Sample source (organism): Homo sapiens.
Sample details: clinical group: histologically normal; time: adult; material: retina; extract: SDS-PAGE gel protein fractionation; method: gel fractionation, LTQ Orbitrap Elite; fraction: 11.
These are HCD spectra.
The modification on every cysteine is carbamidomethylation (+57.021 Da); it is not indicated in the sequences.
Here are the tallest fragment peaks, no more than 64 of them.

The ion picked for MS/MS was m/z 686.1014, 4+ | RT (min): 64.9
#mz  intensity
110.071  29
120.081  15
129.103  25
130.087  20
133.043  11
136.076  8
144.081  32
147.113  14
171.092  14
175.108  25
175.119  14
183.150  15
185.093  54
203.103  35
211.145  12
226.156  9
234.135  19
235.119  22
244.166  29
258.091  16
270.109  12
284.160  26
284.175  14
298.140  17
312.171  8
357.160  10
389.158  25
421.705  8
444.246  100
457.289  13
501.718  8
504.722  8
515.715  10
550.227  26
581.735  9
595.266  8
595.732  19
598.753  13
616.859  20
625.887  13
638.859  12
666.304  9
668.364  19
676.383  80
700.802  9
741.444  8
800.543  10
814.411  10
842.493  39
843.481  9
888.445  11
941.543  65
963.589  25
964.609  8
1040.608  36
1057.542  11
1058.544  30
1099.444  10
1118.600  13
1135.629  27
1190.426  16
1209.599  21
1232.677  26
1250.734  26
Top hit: TTVPCVTHAGFCCPLVVTMRPIPK (0.90)
Formula: C120H197N33O32S4 | Precursor mass error: +2.9 ppm | Intensity explained: 29% | Bonds covered: 7 of 23 | Source protein: D-glutamate cyclase, mitochondrial (DGLUCY, Q7Z3D6) | Residues: 148-171 | Residues the ladder does not order: V3-C12, P14-V17, M19-I22
Peak labels: immonium H 110.071; immonium F 120.081; y1-H2O 129.103; y1-NH3 130.087; immonium C(cam) 133.043; y1 147.113; a2 175.108; b2-H2O 185.093; b2 203.103; y2-H2O 226.156; y2 244.166; b3-H2O 284.160; VPC internal 357.160; PCVTH internal 595.266; y11 2+ 625.887; b12 2+ 666.304; y6 741.444; y7 842.493